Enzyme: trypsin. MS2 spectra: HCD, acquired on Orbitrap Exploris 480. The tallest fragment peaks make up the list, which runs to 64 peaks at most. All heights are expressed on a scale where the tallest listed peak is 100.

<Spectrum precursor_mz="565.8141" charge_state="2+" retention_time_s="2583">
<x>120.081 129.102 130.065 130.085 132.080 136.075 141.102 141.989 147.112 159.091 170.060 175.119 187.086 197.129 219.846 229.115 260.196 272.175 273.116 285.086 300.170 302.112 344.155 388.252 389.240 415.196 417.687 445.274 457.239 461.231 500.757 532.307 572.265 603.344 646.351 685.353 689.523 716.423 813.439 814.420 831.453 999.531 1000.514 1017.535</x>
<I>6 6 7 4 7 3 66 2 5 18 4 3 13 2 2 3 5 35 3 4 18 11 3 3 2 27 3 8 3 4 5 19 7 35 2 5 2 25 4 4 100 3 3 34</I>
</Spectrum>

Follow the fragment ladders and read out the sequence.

The precursor ion at m/z 565.8141 carries charge 2+, so its neutral mass is 1129.614 Da.

y series, C-terminal end first, starting from the mass of water plus a proton (19.018):
y1 147.112: +128.094 = K
y2 260.196: +113.084 = L/I
y3 388.252: +128.056 = Q
y4 445.274: +57.022 = G
y5 532.307: +87.033 = S
y6 603.344: +71.037 = A
y7 716.423: +113.079 = L/I
y8 831.453: +115.030 = D
y9 1017.535: +186.082 = W
From: last y ion; to: whole peptide (MH+); difference: 113.09 = L/I

b ions, from the N-terminus, starting at a proton (1.007):
b2 300.170: +299.163 = tentatively L/I + W, order unknown
b3 415.196: +115.026 = D

The spectrum matches IWDLASGQLK, whose calculated mass is 1129.613 Da. The masses do not tell L from I, so that choice is not read from the ladders.

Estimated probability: 0.99
Ion assignments:
- y8, 831.453
- a2, 272.175
- y6, 603.344
- y9, 1017.535
- b3, 415.196
- y7, 716.423
- y5, 532.307
- b2, 300.170
- immonium W, 159.091
- WD internal, 302.112
- y4, 445.274
- y1-H2O, 129.102
- y9-NH3(2+), 500.757
- y2, 260.196
- y1, 147.112
- y8-NH3, 814.420
- y1-NH3, 130.085
- y8-H2O, 813.439
- SGQ internal, 273.116
- ASGQ internal, 344.155
- DL internal, 229.115
- y9-NH3, 1000.514
- y9-H2O, 999.531
- y3, 388.252